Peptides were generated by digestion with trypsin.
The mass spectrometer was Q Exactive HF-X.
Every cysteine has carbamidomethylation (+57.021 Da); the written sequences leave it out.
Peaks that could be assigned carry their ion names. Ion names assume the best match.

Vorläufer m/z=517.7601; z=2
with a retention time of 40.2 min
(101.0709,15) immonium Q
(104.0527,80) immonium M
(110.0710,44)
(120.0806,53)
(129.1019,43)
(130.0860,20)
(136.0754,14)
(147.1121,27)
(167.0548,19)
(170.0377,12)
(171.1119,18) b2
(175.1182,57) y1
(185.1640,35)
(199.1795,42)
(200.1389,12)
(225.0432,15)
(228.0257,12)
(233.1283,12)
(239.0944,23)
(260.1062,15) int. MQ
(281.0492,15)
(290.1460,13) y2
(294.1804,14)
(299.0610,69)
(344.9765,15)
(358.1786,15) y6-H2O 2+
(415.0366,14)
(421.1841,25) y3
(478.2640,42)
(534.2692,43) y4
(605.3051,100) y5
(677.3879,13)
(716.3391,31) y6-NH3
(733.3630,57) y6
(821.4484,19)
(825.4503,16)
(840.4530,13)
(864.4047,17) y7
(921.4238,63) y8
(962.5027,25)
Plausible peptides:
#1 LGMQALMDR, probability 0.99
Modifications: none
Elemental formula: C42H75N13O13S2
Theoretical neutral mass: 1033.5049 Da
Precursor mass error: +0.7 ppm
Intensity explained: 46%
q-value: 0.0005
Observed mass: 1033.506 Da
Residues whose order the peaks leave open: none